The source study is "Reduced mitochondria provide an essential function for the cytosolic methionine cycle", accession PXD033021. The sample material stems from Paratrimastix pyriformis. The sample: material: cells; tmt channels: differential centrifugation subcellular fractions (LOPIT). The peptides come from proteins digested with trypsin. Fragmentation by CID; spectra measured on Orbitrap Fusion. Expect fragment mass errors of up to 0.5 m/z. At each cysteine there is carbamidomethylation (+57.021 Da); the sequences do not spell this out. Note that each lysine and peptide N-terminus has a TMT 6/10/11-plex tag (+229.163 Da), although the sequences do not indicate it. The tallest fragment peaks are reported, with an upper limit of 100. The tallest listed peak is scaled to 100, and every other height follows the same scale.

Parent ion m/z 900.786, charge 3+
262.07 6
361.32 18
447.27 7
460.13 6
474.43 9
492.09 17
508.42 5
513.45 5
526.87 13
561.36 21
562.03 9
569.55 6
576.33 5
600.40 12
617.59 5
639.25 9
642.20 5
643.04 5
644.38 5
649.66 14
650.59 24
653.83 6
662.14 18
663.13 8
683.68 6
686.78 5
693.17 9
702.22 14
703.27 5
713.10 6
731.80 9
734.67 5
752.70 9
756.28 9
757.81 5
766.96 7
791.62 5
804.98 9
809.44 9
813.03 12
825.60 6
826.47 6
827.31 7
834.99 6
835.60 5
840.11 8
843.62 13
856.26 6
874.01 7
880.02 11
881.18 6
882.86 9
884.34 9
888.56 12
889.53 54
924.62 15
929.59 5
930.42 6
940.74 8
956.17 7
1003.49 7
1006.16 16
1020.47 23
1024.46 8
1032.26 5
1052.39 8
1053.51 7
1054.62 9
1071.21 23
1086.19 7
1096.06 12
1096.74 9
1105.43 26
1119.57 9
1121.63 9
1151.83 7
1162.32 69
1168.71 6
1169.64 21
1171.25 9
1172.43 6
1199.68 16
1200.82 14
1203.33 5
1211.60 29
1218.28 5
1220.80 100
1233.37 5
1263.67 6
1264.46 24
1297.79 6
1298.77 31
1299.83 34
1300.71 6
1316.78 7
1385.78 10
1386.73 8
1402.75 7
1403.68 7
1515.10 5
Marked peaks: 361.32: y3 +VSR | 474.43: y4 +I | 561.36: y5 +S | 809.44: y7 +FT | 924.62: y8 +D | 1168.71: y10 +DE | 1402.75: y12 +SF | 702.22: y12++ | 1199.68: b8 | 600.40: b8++ | 1298.77: b9 +V | 1385.78: b10 +S | 766.96: b11++ +F | 1020.47: b15++ | 1263.67: b20++ | 644.38: y6-H2O | 880.02: b13-H2O++ | 1200.82: b8 iso1 | 1386.73: b10 iso1 | 1403.68: y12 iso1
Assignment: YFVLNDAFVSFDEDFTSIVSR
How sure: confident, 99%
Other contenders: n/a
Mods: only the fixed ones | Monoisotopic mass: 2699.3322 Da | Backbone bonds with an ion: 11 of 20 | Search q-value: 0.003 | From protein: Nuclear transport factor 2 (PAPYR_1340, A0ABQ8UTJ8) | Location: 114-134 | Organism: Paratrimastix pyriformis | Precursor neutral mass: 2699.336 Da | Residues whose order the peaks leave open: Y1-F8, D12-E13, V19-S20